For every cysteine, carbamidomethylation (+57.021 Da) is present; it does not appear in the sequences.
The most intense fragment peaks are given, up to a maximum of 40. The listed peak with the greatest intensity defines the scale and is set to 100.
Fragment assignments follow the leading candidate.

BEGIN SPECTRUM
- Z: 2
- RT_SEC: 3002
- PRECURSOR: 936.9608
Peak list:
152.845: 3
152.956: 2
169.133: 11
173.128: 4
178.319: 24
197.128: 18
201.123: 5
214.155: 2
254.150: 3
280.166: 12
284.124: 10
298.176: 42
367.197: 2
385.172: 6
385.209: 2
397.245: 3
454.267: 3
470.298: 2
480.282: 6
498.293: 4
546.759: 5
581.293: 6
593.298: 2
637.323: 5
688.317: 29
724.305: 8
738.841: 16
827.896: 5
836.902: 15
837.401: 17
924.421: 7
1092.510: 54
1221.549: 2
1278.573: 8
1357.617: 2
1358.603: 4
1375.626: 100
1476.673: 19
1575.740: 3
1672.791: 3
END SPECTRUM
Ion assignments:
mz,ion
169.13,internal PV-CO
173.13,a2
197.13,internal PV
201.12,b2
280.17,b3-H2O
284.12,internal PGE
298.18,b3
385.17,internal TPGE
397.25,b4
470.30,a5
480.28,b5-H2O
498.29,b5
546.76,y10 2+
581.29,internal PVTPGE
688.32,y13 2+
724.31,y6
738.84,y14 2+
827.90,y16-H2O 2+
836.90,y16 2+
837.40,y16 2+ isotope
924.42,y8
1092.51,y10
1221.55,y11
1278.57,y12
1357.62,y13-H2O
1358.60,y13-NH3
1375.63,y13
1476.67,y14
1575.74,y15
1672.79,y16
Interpretation: SLPVTPGEPASISCRSSQ, confident
Modified residues: only the fixed ones; Calculated monoisotopic mass: 1871.9047 Da; Precursor error: +1.2 ppm; Bonds covered: 9 of 17; Measured neutral mass: 1871.907 Da

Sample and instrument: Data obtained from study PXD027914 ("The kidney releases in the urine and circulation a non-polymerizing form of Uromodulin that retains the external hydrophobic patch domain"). The sample was sourced from Homo sapiens. The sample: method: Orbitrap Fusion Lumos, chymotrypsin digest, EThcD. Enzyme used for proteolysis: chymotrypsin. Fragmentation was carried out by HCD.